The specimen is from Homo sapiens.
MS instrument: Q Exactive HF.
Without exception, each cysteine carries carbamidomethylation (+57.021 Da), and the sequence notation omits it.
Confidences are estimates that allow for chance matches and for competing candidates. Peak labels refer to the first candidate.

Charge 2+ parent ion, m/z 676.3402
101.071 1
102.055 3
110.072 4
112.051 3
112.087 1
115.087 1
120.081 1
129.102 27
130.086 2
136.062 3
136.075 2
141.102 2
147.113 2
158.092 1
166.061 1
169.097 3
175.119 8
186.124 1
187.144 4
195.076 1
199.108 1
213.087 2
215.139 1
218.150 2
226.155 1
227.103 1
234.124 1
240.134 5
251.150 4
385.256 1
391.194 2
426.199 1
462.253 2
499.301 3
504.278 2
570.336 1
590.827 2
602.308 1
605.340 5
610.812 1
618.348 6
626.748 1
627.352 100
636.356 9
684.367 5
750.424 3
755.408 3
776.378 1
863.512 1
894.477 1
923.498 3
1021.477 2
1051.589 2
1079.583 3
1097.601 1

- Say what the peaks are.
  175.119 y1 | 391.194 y3 | 504.278 y4 | 215.139 b2 | 499.301 b4 | 570.336 b5 | 158.092 y1-NH3 | 684.367 y6-H3PO4 | 755.408 y7-H3PO4 | 750.424 b7-H3PO4 | 863.512 b8-H3PO4 | 1079.583 b10-H3PO4 | 187.144 a2 | 627.352 prec-H3PO4++ | 141.102 int(AP-CO) | 169.097 int(AP) | 101.071 immonium Q | 102.055 immonium E | 112.087 immonium R-NH3

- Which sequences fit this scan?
  #1 TLQRAPT[Phospho]ISER [secure, 99%]

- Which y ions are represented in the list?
  y1, y3 and y4.

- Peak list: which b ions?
  b2, b4 and b5.

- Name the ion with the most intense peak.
  m/z 627.352 = prec-H3PO4++; the whole peptide after loss of phosphoric acid.

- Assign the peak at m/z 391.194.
  The peak at m/z 391.194 is the ion y3, which here means the last 3 residues (SER), charge 1+.